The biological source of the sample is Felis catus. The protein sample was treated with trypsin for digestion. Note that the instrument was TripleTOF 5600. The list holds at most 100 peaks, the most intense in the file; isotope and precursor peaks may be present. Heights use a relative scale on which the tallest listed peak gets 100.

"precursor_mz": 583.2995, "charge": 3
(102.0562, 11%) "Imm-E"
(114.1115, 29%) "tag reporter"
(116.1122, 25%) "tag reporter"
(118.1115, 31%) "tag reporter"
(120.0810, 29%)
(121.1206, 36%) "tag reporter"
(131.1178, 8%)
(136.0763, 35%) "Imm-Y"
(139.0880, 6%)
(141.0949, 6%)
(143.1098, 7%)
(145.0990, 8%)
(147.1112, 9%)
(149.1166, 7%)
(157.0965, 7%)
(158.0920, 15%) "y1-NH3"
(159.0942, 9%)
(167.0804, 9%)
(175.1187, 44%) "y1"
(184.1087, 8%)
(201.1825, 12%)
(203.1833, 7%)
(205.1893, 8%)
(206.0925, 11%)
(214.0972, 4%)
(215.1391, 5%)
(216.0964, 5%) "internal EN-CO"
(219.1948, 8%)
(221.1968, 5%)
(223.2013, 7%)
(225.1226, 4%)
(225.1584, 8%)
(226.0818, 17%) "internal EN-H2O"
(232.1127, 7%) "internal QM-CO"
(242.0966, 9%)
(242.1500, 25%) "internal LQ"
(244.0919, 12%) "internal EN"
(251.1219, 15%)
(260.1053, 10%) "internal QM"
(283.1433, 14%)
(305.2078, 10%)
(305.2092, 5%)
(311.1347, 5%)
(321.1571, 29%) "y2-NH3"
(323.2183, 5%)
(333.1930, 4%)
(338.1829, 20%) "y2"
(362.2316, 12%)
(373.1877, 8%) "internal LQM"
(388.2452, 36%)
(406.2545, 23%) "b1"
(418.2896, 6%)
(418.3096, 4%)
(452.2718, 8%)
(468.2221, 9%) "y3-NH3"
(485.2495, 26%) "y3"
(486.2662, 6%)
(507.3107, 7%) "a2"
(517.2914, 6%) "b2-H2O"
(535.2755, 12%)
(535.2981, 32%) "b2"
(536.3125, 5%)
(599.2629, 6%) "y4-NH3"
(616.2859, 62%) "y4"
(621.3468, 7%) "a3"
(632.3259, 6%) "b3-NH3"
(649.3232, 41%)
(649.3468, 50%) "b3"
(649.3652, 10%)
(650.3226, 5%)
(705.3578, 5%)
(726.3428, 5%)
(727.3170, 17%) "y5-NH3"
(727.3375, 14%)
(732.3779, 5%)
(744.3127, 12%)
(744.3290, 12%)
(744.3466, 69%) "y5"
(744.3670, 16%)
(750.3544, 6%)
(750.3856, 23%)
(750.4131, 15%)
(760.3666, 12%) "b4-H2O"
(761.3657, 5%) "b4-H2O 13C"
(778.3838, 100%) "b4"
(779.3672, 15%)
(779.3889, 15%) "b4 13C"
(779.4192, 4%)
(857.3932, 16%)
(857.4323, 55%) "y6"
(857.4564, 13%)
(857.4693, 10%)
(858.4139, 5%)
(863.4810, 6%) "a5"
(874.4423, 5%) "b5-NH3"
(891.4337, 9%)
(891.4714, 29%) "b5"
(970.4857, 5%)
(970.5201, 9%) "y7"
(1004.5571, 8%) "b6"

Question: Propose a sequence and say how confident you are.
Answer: [+304.2054]-TENELLQMFYR
ID confidence: 0.99

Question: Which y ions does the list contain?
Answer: y1, y2, y3, y4, y5, y6 and y7.